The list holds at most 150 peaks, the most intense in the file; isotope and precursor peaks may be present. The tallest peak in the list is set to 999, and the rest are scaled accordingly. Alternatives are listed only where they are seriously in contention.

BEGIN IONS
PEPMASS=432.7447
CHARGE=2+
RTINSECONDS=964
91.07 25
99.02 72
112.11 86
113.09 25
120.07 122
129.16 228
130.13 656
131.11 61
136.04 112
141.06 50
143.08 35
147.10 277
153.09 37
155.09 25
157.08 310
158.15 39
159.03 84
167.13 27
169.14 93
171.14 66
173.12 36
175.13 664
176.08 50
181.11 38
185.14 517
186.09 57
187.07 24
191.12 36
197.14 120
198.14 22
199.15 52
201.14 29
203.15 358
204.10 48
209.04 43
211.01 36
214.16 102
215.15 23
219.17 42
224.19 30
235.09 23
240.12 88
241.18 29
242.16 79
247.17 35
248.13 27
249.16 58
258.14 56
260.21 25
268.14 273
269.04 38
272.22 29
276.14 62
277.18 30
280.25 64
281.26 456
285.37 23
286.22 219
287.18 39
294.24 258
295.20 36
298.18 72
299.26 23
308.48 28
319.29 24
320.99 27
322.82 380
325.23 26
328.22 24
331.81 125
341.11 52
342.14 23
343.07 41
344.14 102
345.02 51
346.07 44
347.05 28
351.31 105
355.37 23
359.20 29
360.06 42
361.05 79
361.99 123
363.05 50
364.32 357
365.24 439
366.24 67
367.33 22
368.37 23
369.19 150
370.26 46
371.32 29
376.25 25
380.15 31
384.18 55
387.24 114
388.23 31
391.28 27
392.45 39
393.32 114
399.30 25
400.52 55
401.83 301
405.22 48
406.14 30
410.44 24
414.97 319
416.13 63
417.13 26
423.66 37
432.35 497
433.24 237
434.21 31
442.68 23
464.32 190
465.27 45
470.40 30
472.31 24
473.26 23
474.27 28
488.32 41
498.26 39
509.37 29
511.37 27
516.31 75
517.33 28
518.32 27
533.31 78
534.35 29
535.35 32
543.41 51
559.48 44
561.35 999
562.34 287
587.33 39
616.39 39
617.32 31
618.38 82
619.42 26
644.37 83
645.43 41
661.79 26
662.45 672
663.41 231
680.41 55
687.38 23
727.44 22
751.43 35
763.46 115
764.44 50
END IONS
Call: TTTPVAFK
Match confidence: confident, 99%
Theoretical neutral mass: 863.4753 Da; Mass error: -0.5 ppm; Share of listed intensity explained: 46%; Cleavages seen: 7 of 7; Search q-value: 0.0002; Protein: Cellulosome anchoring protein cohesin region (Ccel_0728, B8I7V0); Neutral mass: 863.475 Da; Order not fixed by the main ion series: none
Peak identities:
561.35  y5
662.45  y6
175.13  a2
130.13  y1-NH3
185.14  b2-H2O
281.26  y5++
365.24  y3
203.15  b2
562.34  y5 13C
147.10  y1
294.24  y2
663.41  y6 13C
129.16  y1-H2O
286.22  b3-H2O
464.32  y4
331.81  y6++
120.07  F immonium
763.46  y7
644.37  y6-H2O
366.24  y3 13C
764.44  y7 13C
465.27  y4 13C

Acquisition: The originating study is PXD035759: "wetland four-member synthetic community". Sample conditions: organism: Ruminiclostridium cellulolyticum + Desulfovibrio vulgaris + Methanospirillum hungatei + Methanosaeta concilii; strain: H10 + Hildenborough + JF-1 + GP6; material: cells (quad-culture cell pellet); medium: modified VM medium with 10 g/L cellulose. The proteins were cleaved with trypsin. How were the spectra acquired? On LTQ Orbitrap Elite, using HCD. Fragments were measured at unit resolution, so match them within 0.5 m/z.